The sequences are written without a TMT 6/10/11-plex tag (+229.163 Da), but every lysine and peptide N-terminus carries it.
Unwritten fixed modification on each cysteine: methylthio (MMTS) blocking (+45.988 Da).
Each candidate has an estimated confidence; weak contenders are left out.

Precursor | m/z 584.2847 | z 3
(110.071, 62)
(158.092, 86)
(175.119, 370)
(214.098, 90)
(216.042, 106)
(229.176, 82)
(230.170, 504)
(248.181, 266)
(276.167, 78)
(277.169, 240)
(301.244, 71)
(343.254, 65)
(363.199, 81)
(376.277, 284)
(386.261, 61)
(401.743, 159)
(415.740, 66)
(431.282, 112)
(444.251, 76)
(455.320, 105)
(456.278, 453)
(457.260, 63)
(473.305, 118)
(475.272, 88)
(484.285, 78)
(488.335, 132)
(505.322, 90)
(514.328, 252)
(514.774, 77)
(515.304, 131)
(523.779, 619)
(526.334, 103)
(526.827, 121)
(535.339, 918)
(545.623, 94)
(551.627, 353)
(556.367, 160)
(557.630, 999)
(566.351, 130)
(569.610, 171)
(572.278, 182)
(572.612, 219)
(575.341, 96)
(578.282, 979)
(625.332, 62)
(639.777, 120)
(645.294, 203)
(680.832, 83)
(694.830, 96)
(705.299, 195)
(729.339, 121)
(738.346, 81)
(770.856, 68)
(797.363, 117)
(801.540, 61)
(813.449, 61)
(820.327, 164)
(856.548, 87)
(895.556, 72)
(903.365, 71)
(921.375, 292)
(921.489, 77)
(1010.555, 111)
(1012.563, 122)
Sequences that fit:
1. SRPPYTDY[Phospho]VSTR	99%
Mods: phosphorylation on Y8
Chemical formula: C71[13C]4H117N19[15N]O26P
Mass error: +1.9 ppm
Bonds covered: 8 of 11
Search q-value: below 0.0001
Organism: Mus musculus
Stretches of unproven order: S1-R2, P3-Y5
Ions assigned: y1+ = 175.12, y2+ = 276.17, y3+ = 363.20, y5+ = 705.30, y6+ = 820.33, y7+ = 921.38, y10++ = 639.78, b2+ = 473.31, b5++ = 415.74, b7++ = 523.78, b8++ = 645.29, b9++ = 694.83, b10++ = 738.35, y1-NH3+ = 158.09, y7-H2O+ = 903.37, b2-NH3+ = 456.28, b3-NH3++ = 277.17, b5-NH3+ = 813.45, b6-H2O++ = 457.26, b7-H2O++ = 514.77, b10-H2O++ = 729.34, prec-H3PO4+++ = 551.63, prec-H2O+++ = 578.28, imm(Y(ph)) = 216.04, tag ion = 230.17

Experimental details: Sample species: Mus musculus. Experimental condition: strain: C57BL/6J; material: quadriceps muscle; extract: TiO2 phosphopeptide enrichment (acetyl-lysine flow-through); sex: male; mixed groups: young, aged, aged + Corylin, pooled reference. The digestion used trypsin. MS/MS acquired on Orbitrap Fusion Lumos.